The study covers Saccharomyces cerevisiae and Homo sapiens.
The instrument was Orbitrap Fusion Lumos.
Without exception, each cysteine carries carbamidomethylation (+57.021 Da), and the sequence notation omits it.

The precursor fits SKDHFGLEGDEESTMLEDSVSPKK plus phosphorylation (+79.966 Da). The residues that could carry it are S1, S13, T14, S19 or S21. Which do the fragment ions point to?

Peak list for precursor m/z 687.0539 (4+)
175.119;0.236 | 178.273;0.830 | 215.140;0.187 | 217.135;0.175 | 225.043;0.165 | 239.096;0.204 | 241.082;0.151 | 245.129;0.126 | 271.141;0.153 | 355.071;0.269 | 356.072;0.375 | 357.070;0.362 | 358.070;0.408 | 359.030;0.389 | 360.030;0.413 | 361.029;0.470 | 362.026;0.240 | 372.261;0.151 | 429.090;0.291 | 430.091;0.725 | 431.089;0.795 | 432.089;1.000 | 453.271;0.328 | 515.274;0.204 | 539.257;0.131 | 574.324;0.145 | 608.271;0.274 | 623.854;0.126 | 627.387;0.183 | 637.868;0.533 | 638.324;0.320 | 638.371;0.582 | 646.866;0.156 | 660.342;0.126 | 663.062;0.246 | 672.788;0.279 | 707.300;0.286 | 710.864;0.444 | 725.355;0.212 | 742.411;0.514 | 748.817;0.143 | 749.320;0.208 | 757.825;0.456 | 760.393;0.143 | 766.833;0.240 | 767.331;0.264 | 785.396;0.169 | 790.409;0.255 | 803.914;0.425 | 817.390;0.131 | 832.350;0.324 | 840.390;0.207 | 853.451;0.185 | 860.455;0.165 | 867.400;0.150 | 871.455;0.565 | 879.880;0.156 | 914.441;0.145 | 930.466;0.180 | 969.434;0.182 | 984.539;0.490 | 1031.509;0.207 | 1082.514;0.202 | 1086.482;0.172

Result: site S21, SKDHFGLEGDEESTMLEDSVS(ph)PKK. On the basis of y4 at 539.257 and y5 at 638.324, the site that fits is S21, not S19. Ion(s) y5 at 638.324, b14 2+ at 766.833 and b15 2+ at 832.350: match for S21, no match for T14. It is S21, and not S13, that fits y5 at 638.324, b14 2+ at 766.833 and b15 2+ at 832.350.

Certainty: high, 95%
What each peak is: 871.455 (y8-H3PO4), 742.411 (y7-H3PO4), 984.539 (y9-H3PO4), 757.825 (b14-H2O 2+), 832.350 (b15 2+), 638.324 (y5), 707.300 (b13-H2O 2+), 672.788 (b12 2+), 608.271 (b11 2+), 767.331 (b14 2+ isotope), 766.833 (b14 2+), 725.355 (y6), 840.390 (y7), 1082.514 (y9), 627.387 (y6-H3PO4), 969.434 (y8), 1086.482 (b10), 785.396 (b7), 879.880 (b16-H2O 2+), 372.261 (y3), 867.400 (y16-H3PO4 2+), 914.441 (b8), 539.257 (y4)